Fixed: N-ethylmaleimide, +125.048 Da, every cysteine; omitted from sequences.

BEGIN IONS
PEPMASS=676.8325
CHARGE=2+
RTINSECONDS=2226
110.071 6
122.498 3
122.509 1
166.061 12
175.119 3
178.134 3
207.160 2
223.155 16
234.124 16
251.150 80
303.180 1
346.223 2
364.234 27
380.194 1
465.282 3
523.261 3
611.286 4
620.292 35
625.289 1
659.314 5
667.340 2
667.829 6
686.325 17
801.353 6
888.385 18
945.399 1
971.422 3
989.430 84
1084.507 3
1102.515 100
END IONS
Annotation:
- 110.071: immonium H
- 175.119: y1
- 223.155: a2
- 251.150: b2
- 303.180: y3
- 346.223: b3-H2O
- 364.234: b3
- 465.282: b4
- 523.261: y5
- 611.286: y11-H2O^2+
- 620.292: y11^2+
- 667.340: b6
- 667.829: precursor-H2O^2+
- 686.325: y6
- 801.353: y7
- 888.385: y8
- 971.422: y9-H2O
- 989.430: y9
- 1084.507: y10-H2O
- 1102.515: y10
Candidate: LHITSDYGYGAR - 0.99
Calculated monoisotopic mass: 1351.6521 Da
Explained intensity: 90%
Backbone bonds with an ion: 9 of 11
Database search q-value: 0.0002
Stretches of unproven order: G8-Y9, G10-A11

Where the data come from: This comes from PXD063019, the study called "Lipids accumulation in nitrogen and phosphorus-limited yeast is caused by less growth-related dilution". Organisms in this study: Yarrowia lipolytica and Rhodotorula toruloides. The sample: strain: IFO0880; material: cells; method: label-free data-dependent acquisition, Orbitrap Fusion Lumos. Proteins were subjected to digestion with trypsin. Fragmentation was carried out by HCD.